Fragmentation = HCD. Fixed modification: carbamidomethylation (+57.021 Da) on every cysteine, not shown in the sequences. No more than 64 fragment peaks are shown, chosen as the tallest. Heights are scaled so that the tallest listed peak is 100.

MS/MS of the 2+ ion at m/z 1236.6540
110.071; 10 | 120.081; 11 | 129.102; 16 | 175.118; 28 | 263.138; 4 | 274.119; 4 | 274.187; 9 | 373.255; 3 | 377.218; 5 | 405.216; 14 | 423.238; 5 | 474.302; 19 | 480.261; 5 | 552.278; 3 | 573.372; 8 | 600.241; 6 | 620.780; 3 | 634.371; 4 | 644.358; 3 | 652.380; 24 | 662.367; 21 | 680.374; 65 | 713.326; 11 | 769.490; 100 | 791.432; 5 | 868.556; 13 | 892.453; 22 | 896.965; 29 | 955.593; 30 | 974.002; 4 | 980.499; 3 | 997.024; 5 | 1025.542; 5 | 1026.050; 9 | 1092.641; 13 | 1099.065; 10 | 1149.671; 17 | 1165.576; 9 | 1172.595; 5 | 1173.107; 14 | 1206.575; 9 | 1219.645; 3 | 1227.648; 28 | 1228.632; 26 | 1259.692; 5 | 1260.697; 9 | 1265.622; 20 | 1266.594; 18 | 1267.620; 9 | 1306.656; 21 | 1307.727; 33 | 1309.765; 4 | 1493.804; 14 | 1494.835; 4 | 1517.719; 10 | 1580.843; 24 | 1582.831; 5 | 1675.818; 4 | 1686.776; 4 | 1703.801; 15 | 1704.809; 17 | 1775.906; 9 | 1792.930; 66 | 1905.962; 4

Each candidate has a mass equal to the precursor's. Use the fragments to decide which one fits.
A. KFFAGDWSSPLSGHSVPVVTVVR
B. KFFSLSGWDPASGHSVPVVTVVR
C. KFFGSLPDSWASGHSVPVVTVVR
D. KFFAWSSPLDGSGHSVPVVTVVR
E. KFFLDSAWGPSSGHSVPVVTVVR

Best fit: C

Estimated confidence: 99%
Peak labels: 110.071 is imm H | 120.081 is imm F | 175.118 is y_1 | 274.119 is int. SW | 274.187 is y_2 | 373.255 is y_3 | 423.238 is b_3 | 474.302 is y_4 | 480.261 is b_4 | 573.372 is y_5 | 652.380 is a_6 | 662.367 is b_6-H2O | 680.374 is b_6 | 769.490 is y_7 | 868.556 is y_8 | 892.453 is b_8 | 896.965 is y_17²⁺ | 955.593 is y_9 | 997.024 is y_19²⁺ | 1025.542 is y_20²⁺ | 1026.050 is y_20²⁺ isotope | 1092.641 is y_10 | 1099.065 is y_21²⁺ | 1149.671 is y_11 | 1165.576 is b_10 | 1172.595 is y_22²⁺ | 1227.648 is p-H2O²⁺ | 1307.727 is y_13 | 1493.804 is y_14 | 1517.719 is b_14 | 1580.843 is y_15 | 1675.818 is a_16 | 1686.776 is b_16-NH3 | 1703.801 is b_16 | 1704.809 is b_16 isotope | 1775.906 is y_17-NH3 | 1792.930 is y_17